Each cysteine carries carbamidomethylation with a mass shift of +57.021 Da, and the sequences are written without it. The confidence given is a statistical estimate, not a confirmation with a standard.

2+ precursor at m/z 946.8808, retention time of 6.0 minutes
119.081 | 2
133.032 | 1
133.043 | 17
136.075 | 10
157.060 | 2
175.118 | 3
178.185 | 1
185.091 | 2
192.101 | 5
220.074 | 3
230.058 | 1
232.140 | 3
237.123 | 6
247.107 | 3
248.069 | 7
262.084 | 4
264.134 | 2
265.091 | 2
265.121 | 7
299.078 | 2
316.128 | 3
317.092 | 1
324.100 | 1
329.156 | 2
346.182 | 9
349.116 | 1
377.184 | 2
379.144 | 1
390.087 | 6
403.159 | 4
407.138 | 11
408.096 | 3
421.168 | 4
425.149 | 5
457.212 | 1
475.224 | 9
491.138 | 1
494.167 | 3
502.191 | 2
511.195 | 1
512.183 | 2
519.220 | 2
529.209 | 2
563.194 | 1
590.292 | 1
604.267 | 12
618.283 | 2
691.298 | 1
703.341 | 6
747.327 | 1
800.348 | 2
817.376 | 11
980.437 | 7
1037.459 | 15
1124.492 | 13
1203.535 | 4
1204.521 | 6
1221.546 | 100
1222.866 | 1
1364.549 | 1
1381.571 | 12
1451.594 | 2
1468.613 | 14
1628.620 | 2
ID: YTCSCPSGYNVEENGR (confident)
Modified residues: only the fixed ones | Chemical formula: C76H113N23O30S2 | Calculated monoisotopic mass: 1891.7465 Da | Share of listed intensity explained: 86% | Cleavages seen: 14 of 15 | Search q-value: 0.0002 | Neutral mass: 1891.747 Da | Order not shown by the fragments: Y1-T2
Labelled peaks:
119.081 | 2 "n/a"
133.032 | 1 "n/a"
133.043 | 17 "imm(C(cam))"
136.075 | 10 "imm(Y)"
157.060 | 2 "n/a"
175.118 | 3 "y1"
178.185 | 1 "n/a"
185.091 | 2 "internal PS"
192.101 | 5 "n/a"
220.074 | 3 "internal CS-CO"
230.058 | 1 "internal CS-H2O"
232.140 | 3 "y2"
237.123 | 6 "a2"
247.107 | 3 "b2-H2O"
248.069 | 7 "internal CS"
262.084 | 4 "internal TC"
264.134 | 2 "n/a"
265.091 | 2 "n/a"
265.121 | 7 "b2"
299.078 | 2 "n/a"
316.128 | 3 "n/a"
317.092 | 1 "n/a"
324.100 | 1 "n/a"
329.156 | 2 "y3-NH3"
346.182 | 9 "y3"
349.116 | 1 "internal TCS"
377.184 | 2 "internal YNV"
379.144 | 1 "n/a"
390.087 | 6 "n/a"
403.159 | 4 "n/a"
407.138 | 11 "b3-H2O"
408.096 | 3 "n/a"
421.168 | 4 "n/a"
425.149 | 5 "b3"
457.212 | 1 "y4-H2O"
475.224 | 9 "y4"
491.138 | 1 "n/a"
494.167 | 3 "b4-H2O"
502.191 | 2 "n/a"
511.195 | 1 "n/a"
512.183 | 2 "b4"
519.220 | 2 "internal PSGYN"
529.209 | 2 "n/a"
563.194 | 1 "n/a"
590.292 | 1 "n/a"
604.267 | 12 "y5"
618.283 | 2 "internal PSGYNV"
691.298 | 1 "y12++"
703.341 | 6 "y6"
747.327 | 1 "n/a"
800.348 | 2 "y7-NH3"
817.376 | 11 "y7"
980.437 | 7 "y8"
1037.459 | 15 "y9"
1124.492 | 13 "y10"
1203.535 | 4 "y11-H2O"
1204.521 | 6 "y11-NH3"
1221.546 | 100 "y11"
1222.866 | 1 "n/a"
1364.549 | 1 "y12-NH3"
1381.571 | 12 "y12"
1451.594 | 2 "y13-NH3"
1468.613 | 14 "y13"
1628.620 | 2 "y14"

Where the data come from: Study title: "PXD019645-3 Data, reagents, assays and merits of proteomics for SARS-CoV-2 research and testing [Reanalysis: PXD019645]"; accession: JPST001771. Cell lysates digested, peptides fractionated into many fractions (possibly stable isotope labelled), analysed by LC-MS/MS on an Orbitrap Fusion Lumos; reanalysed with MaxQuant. Experimental condition: material: cells. Cleavage enzyme: trypsin. Analysis was carried out on Orbitrap Fusion Lumos.